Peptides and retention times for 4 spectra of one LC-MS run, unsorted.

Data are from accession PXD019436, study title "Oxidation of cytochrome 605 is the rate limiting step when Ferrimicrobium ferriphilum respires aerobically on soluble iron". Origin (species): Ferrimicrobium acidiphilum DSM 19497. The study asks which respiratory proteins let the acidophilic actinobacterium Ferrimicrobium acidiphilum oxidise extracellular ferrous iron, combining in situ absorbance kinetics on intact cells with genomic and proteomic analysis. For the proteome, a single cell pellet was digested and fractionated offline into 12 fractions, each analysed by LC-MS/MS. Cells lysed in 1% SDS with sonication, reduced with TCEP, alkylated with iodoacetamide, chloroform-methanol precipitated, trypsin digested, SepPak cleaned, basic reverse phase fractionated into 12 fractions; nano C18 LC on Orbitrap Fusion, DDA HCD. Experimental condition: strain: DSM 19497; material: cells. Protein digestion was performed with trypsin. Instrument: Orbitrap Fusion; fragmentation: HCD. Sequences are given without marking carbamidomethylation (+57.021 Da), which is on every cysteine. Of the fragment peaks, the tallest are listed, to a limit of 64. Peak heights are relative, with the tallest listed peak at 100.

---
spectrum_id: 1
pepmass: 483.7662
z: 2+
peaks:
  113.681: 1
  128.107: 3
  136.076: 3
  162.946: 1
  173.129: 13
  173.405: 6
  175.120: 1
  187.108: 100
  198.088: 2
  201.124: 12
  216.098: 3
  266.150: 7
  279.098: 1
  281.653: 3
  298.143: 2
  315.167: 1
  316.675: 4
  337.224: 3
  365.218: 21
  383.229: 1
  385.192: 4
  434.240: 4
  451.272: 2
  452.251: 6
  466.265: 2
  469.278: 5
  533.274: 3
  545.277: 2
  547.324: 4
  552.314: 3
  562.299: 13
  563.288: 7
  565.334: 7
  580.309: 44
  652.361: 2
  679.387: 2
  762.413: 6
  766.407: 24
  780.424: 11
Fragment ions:
| m/z | ion |
|---|---|
| 187.108 | y_2 |
| 315.167 | y_3 |
| 766.407 | y_8 |
| 201.124 | b_2 |
| 466.265 | b_5 |
| 565.334 | b_6 |
| 652.361 | b_7 |
| 780.424 | b_8 |
| 298.143 | y_3-NH3 |
| 547.324 | b_6-H2O |
| 762.413 | b_8-H2O |
| 173.129 | a_2 |
| 198.088 | internal-SQ-H2O |
| 216.098 | internal-SQ |
| 266.150 | internal-PPA |
| 365.218 | internal-PPAV |
| 452.251 | internal-PPAVS |
| 580.309 | internal-PPAVSQ |
Putative peptide: VTPPAVSQPA (very strong)
Recorded at 24.2 min

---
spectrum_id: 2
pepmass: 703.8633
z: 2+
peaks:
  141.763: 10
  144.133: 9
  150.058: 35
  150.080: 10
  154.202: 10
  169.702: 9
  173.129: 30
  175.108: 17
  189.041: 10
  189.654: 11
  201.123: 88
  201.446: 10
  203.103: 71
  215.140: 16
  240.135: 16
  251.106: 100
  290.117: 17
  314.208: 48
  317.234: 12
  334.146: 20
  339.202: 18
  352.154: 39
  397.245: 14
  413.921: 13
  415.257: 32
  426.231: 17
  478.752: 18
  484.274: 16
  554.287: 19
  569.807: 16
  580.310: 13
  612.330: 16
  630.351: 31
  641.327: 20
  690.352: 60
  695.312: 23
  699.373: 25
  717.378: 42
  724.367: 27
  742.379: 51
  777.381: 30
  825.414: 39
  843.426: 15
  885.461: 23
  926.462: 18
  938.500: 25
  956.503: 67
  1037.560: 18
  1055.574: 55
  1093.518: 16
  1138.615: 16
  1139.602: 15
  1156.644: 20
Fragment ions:
| m/z | ion |
|---|---|
| 150.058 | y_1 |
| 251.106 | y_2 |
| 352.154 | y_3 |
| 690.352 | y_7 |
| 777.381 | y_8 |
| 1093.518 | y_12 |
| 201.123 | b_2 |
| 314.208 | b_3 |
| 415.257 | b_4 |
| 630.351 | b_7 |
| 717.378 | b_8 |
| 885.461 | b_10 |
| 956.503 | b_11 |
| 1055.574 | b_12 |
| 334.146 | y_3-H2O |
| 397.245 | b_4-H2O |
| 484.274 | b_5-H2O |
| 612.330 | b_7-H2O |
| 699.373 | b_8-H2O |
| 938.500 | b_11-H2O |
| 1037.560 | b_12-H2O |
| 1138.615 | b_13-H2O |
| 173.129 | a_2 |
| 175.108 | internal-TT-CO |
| 203.103 | internal-TT |
| 215.140 | internal-IT |
| 240.135 | internal-PAA |
| 339.202 | internal-PAAV |
Putative peptide: SLITSGASPAAVTTM (very strong)
Recorded at 44.7 min

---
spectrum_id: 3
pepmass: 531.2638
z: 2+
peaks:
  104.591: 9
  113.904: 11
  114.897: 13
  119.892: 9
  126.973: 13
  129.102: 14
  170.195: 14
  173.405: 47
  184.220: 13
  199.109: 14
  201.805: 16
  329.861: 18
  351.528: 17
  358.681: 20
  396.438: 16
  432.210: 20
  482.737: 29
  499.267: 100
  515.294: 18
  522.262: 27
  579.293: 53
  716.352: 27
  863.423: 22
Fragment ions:
| m/z | ion |
|---|---|
| 522.262 | y_4 |
| 579.293 | y_5 |
| 716.352 | y_6 |
| 358.681 | y_6++ |
| 863.423 | y_7 |
| 432.210 | y_7++ |
| 482.737 | y_8++ |
| 199.109 | b_2 |
| 515.294 | y_5-CH4SO |
| 499.267 | prec-CH4SO++ |
Putative peptide: PTFHGTVM(+15.99)R (very strong)
Recorded at 21.9 min

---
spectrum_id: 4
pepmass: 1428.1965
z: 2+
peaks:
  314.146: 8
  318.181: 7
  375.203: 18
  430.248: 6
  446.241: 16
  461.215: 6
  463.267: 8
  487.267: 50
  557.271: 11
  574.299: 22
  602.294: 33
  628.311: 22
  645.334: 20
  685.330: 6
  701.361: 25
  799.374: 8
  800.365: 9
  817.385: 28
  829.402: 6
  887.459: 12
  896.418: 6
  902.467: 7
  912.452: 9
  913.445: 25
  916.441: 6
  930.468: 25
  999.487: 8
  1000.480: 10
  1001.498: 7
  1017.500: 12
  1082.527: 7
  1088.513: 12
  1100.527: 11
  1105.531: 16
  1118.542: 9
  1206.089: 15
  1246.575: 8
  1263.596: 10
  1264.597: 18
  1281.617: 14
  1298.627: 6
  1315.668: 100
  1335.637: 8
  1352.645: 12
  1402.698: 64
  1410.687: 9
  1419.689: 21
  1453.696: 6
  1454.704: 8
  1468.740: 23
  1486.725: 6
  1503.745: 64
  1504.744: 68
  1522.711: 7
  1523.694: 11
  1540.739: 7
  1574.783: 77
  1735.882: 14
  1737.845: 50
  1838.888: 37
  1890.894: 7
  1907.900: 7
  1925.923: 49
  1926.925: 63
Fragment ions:
| m/z | ion |
|---|---|
| 430.248 | y_3 |
| 487.267 | y_4 |
| 602.294 | y_5 |
| 701.361 | y_6 |
| 887.459 | y_8 |
| 1105.531 | y_9 |
| 1315.668 | y_11 |
| 1402.698 | y_12 |
| 1503.745 | y_13 |
| 1574.783 | y_14 |
| 1737.845 | y_15 |
| 1838.888 | y_16 |
| 1925.923 | y_17 |
| 375.203 | b_3 |
| 446.241 | b_4 |
| 574.299 | b_5 |
| 645.334 | b_6 |
| 817.385 | b_8 |
| 930.468 | b_9 |
| 1017.500 | b_10 |
| 1118.542 | b_11 |
| 1281.617 | b_12 |
| 1352.645 | b_13 |
| 1453.696 | b_14 |
| 1540.739 | b_15 |
| 1088.513 | y_9-NH3 |
| 1298.627 | y_11-NH3 |
| 1486.725 | y_13-NH3 |
| 1907.900 | y_17-H2O |
| 557.271 | b_5-NH3 |
| 628.311 | b_6-NH3 |
| 685.330 | b_7-NH3 |
| 799.374 | b_8-H2O |
| 800.365 | b_8-NH3 |
| 912.452 | b_9-H2O |
| 913.445 | b_9-NH3 |
| 999.487 | b_10-H2O |
| 1000.480 | b_10-NH3 |
| 1100.527 | b_11-H2O |
| 1263.596 | b_12-H2O |
| 1264.597 | b_12-NH3 |
| 1522.711 | b_15-H2O |
| 1523.694 | b_15-NH3 |
| 902.467 | a_9 |
| 1419.689 | prec-NH3++ |
| 314.146 | internal-NAQ |
| 1454.704 | b_14 M+1 |
| 1504.744 | y_13 M+1 |
| 1926.925 | y_17 M+1 |
Putative peptide: FLNAQAGDLSTYATSPIW(+31.99)SVVDGPWK (strong)
Recorded at 46.5 min